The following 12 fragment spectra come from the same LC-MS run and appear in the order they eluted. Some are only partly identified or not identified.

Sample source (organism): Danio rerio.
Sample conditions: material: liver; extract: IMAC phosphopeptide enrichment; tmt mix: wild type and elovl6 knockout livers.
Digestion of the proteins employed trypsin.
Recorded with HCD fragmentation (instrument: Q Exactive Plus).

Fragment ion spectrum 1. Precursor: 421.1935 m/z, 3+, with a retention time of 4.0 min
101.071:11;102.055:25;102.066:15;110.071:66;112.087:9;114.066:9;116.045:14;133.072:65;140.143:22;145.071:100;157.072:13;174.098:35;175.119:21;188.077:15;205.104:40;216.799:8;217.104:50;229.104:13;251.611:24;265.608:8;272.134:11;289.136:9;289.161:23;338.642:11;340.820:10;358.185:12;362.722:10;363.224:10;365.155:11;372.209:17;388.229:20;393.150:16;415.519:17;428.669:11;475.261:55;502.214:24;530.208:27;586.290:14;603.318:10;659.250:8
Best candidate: unidentified

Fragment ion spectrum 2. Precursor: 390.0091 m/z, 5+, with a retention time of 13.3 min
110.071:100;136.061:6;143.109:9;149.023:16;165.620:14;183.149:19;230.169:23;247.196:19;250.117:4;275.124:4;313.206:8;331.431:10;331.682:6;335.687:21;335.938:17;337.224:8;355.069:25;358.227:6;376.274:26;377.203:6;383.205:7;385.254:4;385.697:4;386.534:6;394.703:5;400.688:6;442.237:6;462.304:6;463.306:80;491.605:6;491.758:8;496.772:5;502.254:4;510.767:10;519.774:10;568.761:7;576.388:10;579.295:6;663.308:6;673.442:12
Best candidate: [TMT6plex]-QSS[Phospho]HHIHHPLSK[TMT6plex]
Certainty: low, 50%
Other contenders: [TMT6plex]-QS[Phospho]SHHIHHPLSK[TMT6plex] - low, 45%
Localization is not certain.
Matched peaks for the leading candidate:
110.071	imm. H
230.169	cleaved tag
275.124	int(HH)
337.224	y4²⁺
358.227	b1
376.274	y1
394.703	b5-H3PO4²⁺
463.306	y2
519.774	b7-H3PO4²⁺
568.761	b7²⁺
576.388	y3
673.442	y4

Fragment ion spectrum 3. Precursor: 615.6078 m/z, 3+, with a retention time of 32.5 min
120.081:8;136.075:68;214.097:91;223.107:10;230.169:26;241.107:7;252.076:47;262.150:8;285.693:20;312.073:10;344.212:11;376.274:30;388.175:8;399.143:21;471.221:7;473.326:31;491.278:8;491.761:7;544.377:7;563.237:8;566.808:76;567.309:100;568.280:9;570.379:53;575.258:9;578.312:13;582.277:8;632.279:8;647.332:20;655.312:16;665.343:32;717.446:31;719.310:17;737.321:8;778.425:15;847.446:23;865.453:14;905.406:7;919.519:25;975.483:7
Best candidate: [TMT6plex]-NFSSLSYSGPS[Phospho]M[Oxidation]SR
Certainty: medium, 75%
Other contenders: [TMT6plex]-NFSSLSYSGPSM[Oxidation]S[Phospho]R - very low, 10%; [TMT6plex]-NFSSLSYS[Phospho]GPSM[Oxidation]SR - very low, 5%
Localization is not certain.
Matched peaks for the leading candidate:
120.081	imm. F
136.075	imm. Y
230.169	cleaved tag
262.150	y2
344.212	b1
491.278	b2
575.258	y5-H3PO4
578.312	b3
632.279	y6-H3PO4
647.332	b4-H2O
665.343	b4
719.310	y7-H3PO4
778.425	b5
847.446	b6-H2O
865.453	b6

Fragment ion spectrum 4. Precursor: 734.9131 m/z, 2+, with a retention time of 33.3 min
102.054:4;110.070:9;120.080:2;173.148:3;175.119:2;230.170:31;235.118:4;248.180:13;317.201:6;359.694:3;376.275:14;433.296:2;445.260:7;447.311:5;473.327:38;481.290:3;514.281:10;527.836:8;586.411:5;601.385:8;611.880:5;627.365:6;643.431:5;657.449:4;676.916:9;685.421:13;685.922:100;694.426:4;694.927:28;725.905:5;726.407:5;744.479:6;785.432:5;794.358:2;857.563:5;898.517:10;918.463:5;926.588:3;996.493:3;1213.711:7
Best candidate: [TMT6plex]-SQS[Phospho]LSALPK[TMT6plex]
Certainty: high, 99%
Matched peaks:
230.170	cleaved tag
317.201	b1
376.275	y1
445.260	b2
473.327	y2
514.281	b3-H3PO4
586.411	y3
627.365	b4-H3PO4
657.449	y4
685.922	parent-H3PO4²⁺
725.905	parent-H2O²⁺
726.407	parent-H2O²⁺ isotope
744.479	y5
785.432	b6-H3PO4
794.358	b5-H2O
857.563	y6
898.517	b7-H3PO4
926.588	y7-H3PO4
996.493	b7

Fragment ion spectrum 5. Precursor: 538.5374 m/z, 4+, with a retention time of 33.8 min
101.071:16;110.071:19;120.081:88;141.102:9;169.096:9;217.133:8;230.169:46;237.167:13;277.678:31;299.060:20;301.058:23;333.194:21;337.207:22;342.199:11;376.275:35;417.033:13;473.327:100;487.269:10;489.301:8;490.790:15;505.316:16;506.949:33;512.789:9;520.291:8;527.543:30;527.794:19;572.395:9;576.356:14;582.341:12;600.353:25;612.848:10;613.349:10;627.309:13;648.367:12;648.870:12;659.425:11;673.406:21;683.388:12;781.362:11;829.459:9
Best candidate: [TMT6plex]-TS[Phospho]SLTQFPPSHSVPK[TMT6plex]
Certainty: low, 45%
Other contenders: [TMT6plex]-TSS[Phospho]LTQFPPSHSVPK[TMT6plex] - very low, 35%; [TMT6plex]-T[Phospho]SSLTQFPPSHSVPK[TMT6plex] - very low, 15%
Localization is not certain.
Matched peaks for the leading candidate:
101.071	imm. Q
110.071	imm. H
120.081	imm. F
230.169	cleaved tag
237.167	y2²⁺
376.275	y1
473.327	y2
487.269	b3-H3PO4
490.790	y7²⁺
572.395	y3
600.353	b4-H3PO4
612.848	y9²⁺
613.349	y9²⁺ isotope
659.425	y4
781.362	b5-H2O
829.459	b6-H3PO4

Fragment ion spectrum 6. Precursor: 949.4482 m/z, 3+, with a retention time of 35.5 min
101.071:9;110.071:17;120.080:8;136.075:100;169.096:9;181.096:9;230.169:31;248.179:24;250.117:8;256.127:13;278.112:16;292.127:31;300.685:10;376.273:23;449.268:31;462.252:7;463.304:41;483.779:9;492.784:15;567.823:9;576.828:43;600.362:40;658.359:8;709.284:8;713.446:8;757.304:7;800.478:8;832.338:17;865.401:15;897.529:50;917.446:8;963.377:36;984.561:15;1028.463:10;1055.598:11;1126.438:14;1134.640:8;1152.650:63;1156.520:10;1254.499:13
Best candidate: [TMT6plex]-S[Phospho]YSQGMYQYNYPASPSLHSK[TMT6plex]
Certainty: fairly high, 90%
Other contenders: [TMT6plex]-SYS[Phospho]QGMYQYNYPASPSLHSK[TMT6plex] - very low, 5%
Localization is not certain.
Matched peaks for the leading candidate:
101.071	imm. Q
110.071	imm. H
136.075	imm. Y
169.096	int(PA)
230.169	cleaved tag
250.117	int(YN-CO)
256.127	int(PAS)
278.112	int(YN)
292.127	int(YQ)
300.685	y3²⁺
376.273	y1
449.268	y6²⁺
462.252	b2-H3PO4
463.304	y2
483.779	y7-H2O²⁺
492.784	y7²⁺
567.823	y9-H2O²⁺
576.828	y9²⁺
600.362	y3
658.359	y10²⁺
713.446	y4
757.304	b4-H2O
800.478	y5
832.338	b5
865.401	b6-H3PO4
897.529	y6
963.377	b6
984.561	y7
1028.463	b7-H3PO4
1055.598	y8
1126.438	b7
1134.640	y9-H2O
1152.650	y9
1156.520	b8-H3PO4
1254.499	b8

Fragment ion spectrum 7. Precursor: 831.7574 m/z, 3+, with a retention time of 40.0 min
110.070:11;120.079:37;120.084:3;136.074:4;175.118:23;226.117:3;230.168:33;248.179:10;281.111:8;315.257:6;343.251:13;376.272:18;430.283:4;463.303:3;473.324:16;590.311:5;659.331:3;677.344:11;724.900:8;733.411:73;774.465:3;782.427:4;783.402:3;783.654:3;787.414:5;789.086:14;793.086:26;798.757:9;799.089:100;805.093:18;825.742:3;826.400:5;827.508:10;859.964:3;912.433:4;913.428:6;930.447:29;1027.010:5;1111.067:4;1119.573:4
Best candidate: [TMT6plex]-ISC[Carbamidomethyl]SPSS[Phospho]PPSSGGRPLFPVVR
Certainty: medium, 80%
Other contenders: [TMT6plex]-ISC[Carbamidomethyl]SPS[Phospho]SPPSSGGRPLFPVVR - very low, 10%
Localization is not certain.
Matched peaks for the leading candidate:
120.079	imm. F
175.118	y1
230.168	cleaved tag
315.257	a1
343.251	b1
430.283	b2
590.311	b3
659.331	b4-H2O
677.344	b4
724.900	y14-NH3²⁺
733.411	y14²⁺
799.089	parent-H3PO4³⁺
825.742	parent-H2O³⁺
827.508	y7
859.964	y17-H3PO4²⁺
930.447	b7-H3PO4
1027.010	y20-H3PO4²⁺
1111.067	b20-H3PO4²⁺

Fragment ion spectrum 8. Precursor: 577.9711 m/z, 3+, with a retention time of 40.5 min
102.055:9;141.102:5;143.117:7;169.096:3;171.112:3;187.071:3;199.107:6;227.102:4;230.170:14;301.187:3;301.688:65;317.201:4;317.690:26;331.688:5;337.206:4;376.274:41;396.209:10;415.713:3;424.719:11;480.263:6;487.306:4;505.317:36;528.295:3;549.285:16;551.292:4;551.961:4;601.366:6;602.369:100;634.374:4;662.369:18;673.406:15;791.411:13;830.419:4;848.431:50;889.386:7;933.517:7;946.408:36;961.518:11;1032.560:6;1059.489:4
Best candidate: [TMT6plex]-SYS[Phospho]LEGLAPEK[TMT6plex]
Certainty: high, 99%
Matched peaks:
102.055	imm. E
141.102	int(AP-CO)
143.117	int(GL-CO)
169.096	int(AP)
171.112	int(GL)
187.071	int(EG)
199.107	int(PE-CO)
227.102	int(PE)
230.170	cleaved tag
301.688	y3²⁺
317.201	b1
337.206	y4²⁺
376.274	y1
480.263	b2
487.306	y2-H2O
505.317	y2
549.285	b3-H3PO4
602.369	y3
662.369	b4-H3PO4
673.406	y4
791.411	b5-H3PO4
848.431	b6-H3PO4
889.386	b5
946.408	b6
961.518	b7-H3PO4
1032.560	b8-H3PO4
1059.489	b7

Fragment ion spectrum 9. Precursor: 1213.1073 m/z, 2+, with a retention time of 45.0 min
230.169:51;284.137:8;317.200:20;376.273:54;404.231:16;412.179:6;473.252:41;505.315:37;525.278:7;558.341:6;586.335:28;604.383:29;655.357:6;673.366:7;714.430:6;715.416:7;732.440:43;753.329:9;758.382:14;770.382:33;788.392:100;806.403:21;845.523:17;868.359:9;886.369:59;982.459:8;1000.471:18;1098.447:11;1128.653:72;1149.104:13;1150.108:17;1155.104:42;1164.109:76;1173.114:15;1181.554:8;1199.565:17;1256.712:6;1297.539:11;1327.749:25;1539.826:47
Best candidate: [TMT6plex]-SSS[Phospho]LSDPDAQPWIQVEK[TMT6plex]
Certainty: fairly high, 95%
Matched peaks:
230.169	cleaved tag
284.137	int(PW)
317.200	b1
376.273	y1
404.231	b2
412.179	int(PDAQ)
473.252	b3-H3PO4
505.315	y2
525.278	int(QPWI)
586.335	b4-H3PO4
604.383	y3
673.366	b5-H3PO4
714.430	y4-H2O
715.416	y4-NH3
732.440	y4
753.329	b5-H2O
788.392	b6-H3PO4
845.523	y5
868.359	b6-H2O
886.369	b6
1000.471	b8-H3PO4
1098.447	b8
1128.653	y7
1164.109	parent-H3PO4²⁺
1199.565	b10-H3PO4
1256.712	y8
1297.539	b10
1327.749	y9
1539.826	y11

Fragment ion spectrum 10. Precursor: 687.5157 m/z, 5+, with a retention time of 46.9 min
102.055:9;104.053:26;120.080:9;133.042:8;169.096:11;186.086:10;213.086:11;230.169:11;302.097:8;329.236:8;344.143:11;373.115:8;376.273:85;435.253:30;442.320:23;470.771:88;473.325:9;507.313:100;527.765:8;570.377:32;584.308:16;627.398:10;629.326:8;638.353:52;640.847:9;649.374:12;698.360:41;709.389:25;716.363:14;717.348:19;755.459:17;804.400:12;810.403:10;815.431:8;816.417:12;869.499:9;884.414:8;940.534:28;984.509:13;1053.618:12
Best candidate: [TMT6plex]-VLQGQNALATEEDGS[Phospho]DDEELDDAAMMK[TMT6plex]
Certainty: low, 55%
Other contenders: [TMT6plex]-VLQGQNALAT[Phospho]EEDGSDDEELDDAAMMK[TMT6plex] - very low, 35%
Localization is not certain.
Matched peaks for the leading candidate:
102.055	imm. E
104.053	imm. M
186.086	int(QG)
230.169	cleaved tag
302.097	int(EDG)
329.236	b1
344.143	int(LDD)
376.273	y1
442.320	b2
507.313	y2
570.377	b3
627.398	b4
638.353	y3
709.389	y4
755.459	b5
869.499	b6
940.534	b7
1053.618	b8

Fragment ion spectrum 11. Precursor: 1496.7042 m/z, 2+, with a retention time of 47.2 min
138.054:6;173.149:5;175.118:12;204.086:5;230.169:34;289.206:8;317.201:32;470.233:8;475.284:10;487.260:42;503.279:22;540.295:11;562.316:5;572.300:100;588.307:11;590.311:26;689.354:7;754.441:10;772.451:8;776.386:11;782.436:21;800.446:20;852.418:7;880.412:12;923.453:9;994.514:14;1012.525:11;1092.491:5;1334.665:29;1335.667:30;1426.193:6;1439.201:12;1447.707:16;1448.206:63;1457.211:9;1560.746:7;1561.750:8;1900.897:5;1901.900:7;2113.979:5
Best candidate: [TMT6plex]-SWS[Phospho]PLPDSYSQTPGGTVFSTTPGGTR
Certainty: medium, 80%
Matched peaks:
175.118	y1
230.169	cleaved tag
289.206	a1
317.201	b1
470.233	y5-NH3
475.284	a2
487.260	y5
503.279	b2
572.300	b3-H3PO4
588.307	y6
689.354	y7
776.386	y8
782.436	b5-H3PO4
852.418	a5
880.412	b5
923.453	y9
994.514	b7-H3PO4
1092.491	b7
1334.665	y14
1335.667	y14 isotope
1447.707	parent-H3PO4²⁺
1560.746	b12-H3PO4
1561.750	b12-H3PO4 isotope
1900.897	y19
1901.900	y19 isotope

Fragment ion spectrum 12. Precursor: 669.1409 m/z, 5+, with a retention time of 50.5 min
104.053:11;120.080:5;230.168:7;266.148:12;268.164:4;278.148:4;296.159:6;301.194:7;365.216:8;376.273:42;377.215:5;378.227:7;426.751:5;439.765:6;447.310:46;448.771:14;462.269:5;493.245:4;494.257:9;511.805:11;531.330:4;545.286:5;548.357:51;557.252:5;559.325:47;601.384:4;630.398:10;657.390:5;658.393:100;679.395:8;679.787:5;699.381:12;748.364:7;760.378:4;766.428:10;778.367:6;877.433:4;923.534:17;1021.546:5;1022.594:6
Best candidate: [TMT6plex]-LSEVPPAVES[Phospho]GASVITPPIS[Phospho]PSASMTAK[TMT6plex]
Certainty: low, 40%
Other contenders: [TMT6plex]-LSEVPPAVESGASVIT[Phospho]PPIS[Phospho]PSASMTAK[TMT6plex] - very low, 25%; [TMT6plex]-LSEVPPAVESGAS[Phospho]VITPPIS[Phospho]PSASMTAK[TMT6plex] - very low, 20%
Localization is not certain.
Matched peaks for the leading candidate:
104.053	imm. M
230.168	cleaved tag
266.148	int(PPA)
268.164	int(PAV)
278.148	int(TPP-H2O)
296.159	int(TPP)
365.216	int(VPPA)
376.273	y1
447.310	y2
494.257	int(PPAVE)
531.330	a3
548.357	y3
559.325	b3
630.398	a4
658.393	b4
679.395	y4
699.381	y12-H3PO4²⁺
748.364	y12²⁺
766.428	y5
923.534	b7
1021.546	y8
1022.594	b8